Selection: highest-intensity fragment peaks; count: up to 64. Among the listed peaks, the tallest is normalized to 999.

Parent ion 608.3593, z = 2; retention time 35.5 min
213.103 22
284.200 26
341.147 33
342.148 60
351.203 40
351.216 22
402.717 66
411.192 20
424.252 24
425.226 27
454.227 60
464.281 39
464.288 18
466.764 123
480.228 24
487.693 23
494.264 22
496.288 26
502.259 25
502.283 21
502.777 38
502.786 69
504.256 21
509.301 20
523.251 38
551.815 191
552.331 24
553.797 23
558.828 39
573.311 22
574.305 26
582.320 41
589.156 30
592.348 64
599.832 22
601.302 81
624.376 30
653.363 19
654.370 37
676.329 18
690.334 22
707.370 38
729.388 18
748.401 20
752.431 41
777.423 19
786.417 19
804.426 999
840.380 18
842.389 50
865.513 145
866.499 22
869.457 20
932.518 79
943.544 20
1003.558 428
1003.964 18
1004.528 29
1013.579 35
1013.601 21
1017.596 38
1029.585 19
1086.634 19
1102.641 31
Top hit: LVAKPDQLFGK, confident
Modified residues: none
Formula: C57H94N14O15
Mass error: +1.4 ppm
Backbone bonds with an ion: 8 of 10
Protein: ATP citrate synthase (NEF87_000073, A0ABY6HKG4)
Protein's organism: Candidatus Lokiarchaeum
Neutral mass: 1214.704 Da
Stretches of unproven order: F9-K11
Peak assignments: 284.200 -> b3 | 341.147 -> internal PDQ | 351.203 -> y3 | 402.717 -> y7 2+ | 424.252 -> b8-H2O 2+ | 454.227 -> internal PDQL | 464.288 -> y4 | 466.764 -> y8 2+ | 502.283 -> y9 2+ | 551.815 -> y10 2+ | 592.348 -> y5 | 601.302 -> internal PDQLF | 624.376 -> b6 | 707.370 -> y6 | 752.431 -> b7 | 786.417 -> y7-H2O | 804.426 -> y7 | 865.513 -> b8 | 932.518 -> y8 | 1003.558 -> y9 | 1102.641 -> y10

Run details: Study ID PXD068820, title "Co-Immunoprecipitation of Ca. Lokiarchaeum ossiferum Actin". The sample was prepared from Candidatus Lokiarchaeum ossiferum. Sample details: material: formaldehyde-crosslinked cell lysate; treatment: IgG beads (control); extract: immunoprecipitation, on-bead digest. Proteins were cut into peptides with trypsin. The experiment used timsTOF HT as its mass spectrometer.